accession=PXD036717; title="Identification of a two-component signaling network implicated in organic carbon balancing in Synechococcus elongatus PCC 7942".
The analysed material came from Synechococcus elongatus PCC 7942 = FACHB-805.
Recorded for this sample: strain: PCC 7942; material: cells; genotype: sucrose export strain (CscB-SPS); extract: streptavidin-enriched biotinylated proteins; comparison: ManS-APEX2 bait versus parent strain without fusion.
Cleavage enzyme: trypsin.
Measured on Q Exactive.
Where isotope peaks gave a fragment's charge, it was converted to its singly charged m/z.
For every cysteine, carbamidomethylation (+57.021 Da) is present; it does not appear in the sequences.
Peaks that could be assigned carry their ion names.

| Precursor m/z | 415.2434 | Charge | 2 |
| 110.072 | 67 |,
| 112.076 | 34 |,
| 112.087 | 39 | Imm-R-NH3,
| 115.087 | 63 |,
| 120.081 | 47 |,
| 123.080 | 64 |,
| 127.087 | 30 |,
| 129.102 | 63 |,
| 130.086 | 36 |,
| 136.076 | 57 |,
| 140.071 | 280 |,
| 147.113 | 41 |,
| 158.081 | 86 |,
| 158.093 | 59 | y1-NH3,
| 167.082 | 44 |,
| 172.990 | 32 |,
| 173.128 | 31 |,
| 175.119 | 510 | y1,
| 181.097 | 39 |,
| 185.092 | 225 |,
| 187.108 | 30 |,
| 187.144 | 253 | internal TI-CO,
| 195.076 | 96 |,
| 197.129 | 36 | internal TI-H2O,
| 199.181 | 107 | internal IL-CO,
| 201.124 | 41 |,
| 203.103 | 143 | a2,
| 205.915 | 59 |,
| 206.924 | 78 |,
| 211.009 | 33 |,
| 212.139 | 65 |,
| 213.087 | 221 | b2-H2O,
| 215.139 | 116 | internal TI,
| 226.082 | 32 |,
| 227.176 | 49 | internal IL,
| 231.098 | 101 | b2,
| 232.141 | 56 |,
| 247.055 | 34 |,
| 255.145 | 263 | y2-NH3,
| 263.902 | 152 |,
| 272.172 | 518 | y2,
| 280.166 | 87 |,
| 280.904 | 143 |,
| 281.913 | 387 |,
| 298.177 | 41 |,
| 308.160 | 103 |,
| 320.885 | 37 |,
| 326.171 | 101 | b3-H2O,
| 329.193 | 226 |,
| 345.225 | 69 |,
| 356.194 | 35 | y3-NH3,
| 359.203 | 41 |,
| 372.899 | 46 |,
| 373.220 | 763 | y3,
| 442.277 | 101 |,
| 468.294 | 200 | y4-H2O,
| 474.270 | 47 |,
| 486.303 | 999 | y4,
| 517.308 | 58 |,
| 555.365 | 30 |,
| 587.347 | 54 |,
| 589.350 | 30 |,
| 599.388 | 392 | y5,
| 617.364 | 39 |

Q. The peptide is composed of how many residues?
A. Its length is 7 residues.

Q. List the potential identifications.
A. ETILTPR - near certain, 99%

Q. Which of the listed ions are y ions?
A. y1, y2, y3, y4 and y5.

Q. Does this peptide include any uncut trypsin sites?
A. No missed cleavages.

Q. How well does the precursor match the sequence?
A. Theoretical m/z = 415.2425, thus error = +2.1 ppm.